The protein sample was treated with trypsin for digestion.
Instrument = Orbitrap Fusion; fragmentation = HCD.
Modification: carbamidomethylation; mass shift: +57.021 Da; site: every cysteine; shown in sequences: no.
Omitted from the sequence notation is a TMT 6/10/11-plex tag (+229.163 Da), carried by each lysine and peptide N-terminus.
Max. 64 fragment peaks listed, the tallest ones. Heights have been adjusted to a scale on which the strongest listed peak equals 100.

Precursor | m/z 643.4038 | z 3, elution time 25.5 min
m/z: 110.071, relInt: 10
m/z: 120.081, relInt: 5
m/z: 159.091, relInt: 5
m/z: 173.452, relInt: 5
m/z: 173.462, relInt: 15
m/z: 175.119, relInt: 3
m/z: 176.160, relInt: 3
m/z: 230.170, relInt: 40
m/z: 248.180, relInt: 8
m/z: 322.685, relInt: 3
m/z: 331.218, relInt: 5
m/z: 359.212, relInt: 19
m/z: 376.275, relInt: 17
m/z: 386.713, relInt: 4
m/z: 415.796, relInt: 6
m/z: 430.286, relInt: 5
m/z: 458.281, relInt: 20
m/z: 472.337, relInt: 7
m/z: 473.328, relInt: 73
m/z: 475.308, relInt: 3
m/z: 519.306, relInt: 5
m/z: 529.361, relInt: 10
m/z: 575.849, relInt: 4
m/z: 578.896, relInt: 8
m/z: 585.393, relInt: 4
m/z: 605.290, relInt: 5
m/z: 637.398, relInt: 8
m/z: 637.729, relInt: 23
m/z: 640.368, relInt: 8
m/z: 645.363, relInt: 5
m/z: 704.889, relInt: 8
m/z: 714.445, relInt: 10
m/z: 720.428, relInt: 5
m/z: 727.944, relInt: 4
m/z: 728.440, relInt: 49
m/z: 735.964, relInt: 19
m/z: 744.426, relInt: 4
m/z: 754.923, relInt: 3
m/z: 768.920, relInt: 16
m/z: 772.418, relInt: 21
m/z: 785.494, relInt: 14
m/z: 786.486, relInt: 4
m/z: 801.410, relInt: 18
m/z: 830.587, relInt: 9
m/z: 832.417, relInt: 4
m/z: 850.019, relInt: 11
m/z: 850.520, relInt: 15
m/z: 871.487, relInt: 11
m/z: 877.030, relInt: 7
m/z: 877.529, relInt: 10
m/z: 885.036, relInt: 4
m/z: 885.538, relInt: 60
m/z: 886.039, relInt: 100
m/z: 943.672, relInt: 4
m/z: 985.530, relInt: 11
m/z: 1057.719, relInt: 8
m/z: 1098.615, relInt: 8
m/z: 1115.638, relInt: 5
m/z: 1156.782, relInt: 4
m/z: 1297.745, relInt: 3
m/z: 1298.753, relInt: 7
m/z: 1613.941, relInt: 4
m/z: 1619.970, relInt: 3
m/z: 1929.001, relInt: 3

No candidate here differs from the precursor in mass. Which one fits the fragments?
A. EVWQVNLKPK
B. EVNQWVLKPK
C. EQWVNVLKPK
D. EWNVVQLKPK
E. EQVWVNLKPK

It is A, EVWQVNLKPK. Count of matched b and y ions: 19 for A, 13 for B, 14 for C, 11 for D and 17 for E.

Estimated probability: 99%
Identified fragments:
imm. W: 159.091
cleaved tag: 230.170
a(1): 331.218
b(1): 359.212
y(1): 376.275
y(3) 2+: 415.796
a(2): 430.286
b(2): 458.281
y(4) 2+: 472.337
y(2): 473.328
y(5) 2+: 529.361
y(6) 2+: 578.896
internal NLK: 585.393
precursor-H2O 3+: 637.398
precursor-NH3 3+: 637.729
b(8) 2+: 728.440
y(8) 2+: 735.964
a(4): 744.426
b(4): 772.418
y(9) 2+: 785.494
y(3): 830.587
b(5): 871.487
y(4): 943.672
b(6): 985.530
y(5): 1057.719
b(7): 1098.615
y(6): 1156.782